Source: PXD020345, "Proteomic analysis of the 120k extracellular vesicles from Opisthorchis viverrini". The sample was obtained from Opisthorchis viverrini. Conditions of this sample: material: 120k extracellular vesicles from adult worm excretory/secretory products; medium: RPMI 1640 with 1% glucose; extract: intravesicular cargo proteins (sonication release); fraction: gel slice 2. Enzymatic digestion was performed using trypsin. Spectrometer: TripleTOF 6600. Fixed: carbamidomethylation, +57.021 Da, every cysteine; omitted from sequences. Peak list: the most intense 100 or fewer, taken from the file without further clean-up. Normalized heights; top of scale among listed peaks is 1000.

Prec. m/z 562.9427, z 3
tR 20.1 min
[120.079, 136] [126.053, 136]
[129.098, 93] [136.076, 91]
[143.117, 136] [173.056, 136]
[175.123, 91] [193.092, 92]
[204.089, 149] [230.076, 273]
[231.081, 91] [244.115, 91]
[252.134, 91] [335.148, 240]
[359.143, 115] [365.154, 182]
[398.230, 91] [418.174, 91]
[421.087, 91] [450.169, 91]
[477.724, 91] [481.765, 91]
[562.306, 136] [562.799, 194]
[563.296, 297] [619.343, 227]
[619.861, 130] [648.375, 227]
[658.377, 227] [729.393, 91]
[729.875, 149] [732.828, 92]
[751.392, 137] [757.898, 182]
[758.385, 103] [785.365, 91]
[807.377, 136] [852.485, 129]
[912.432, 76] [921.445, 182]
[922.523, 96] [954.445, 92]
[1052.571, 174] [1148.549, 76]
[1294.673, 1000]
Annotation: y1 = 175.123, y6 = 658.377, y7^2 = 398.230, y8 = 852.485, y10 = 1052.571, y12^2 = 619.343, y13 = 1294.673, y14^2 = 729.393, y15^2 = 757.898, b2 = 173.056, b3 = 230.076, b5 = 450.169, Imm-Y = 136.076, b3 13C = 231.081
Possible identities:
* DGGYGNASLGHATLPTR, 99%
Formula: C71H111N23O25
Precursor mass error: -3.5 ppm
Share of listed intensity explained: 42%
Precursor neutral mass: 1685.806 Da
Order not fixed by the main ion series: D1-G2, N6-A7, S8-L9, A12-T16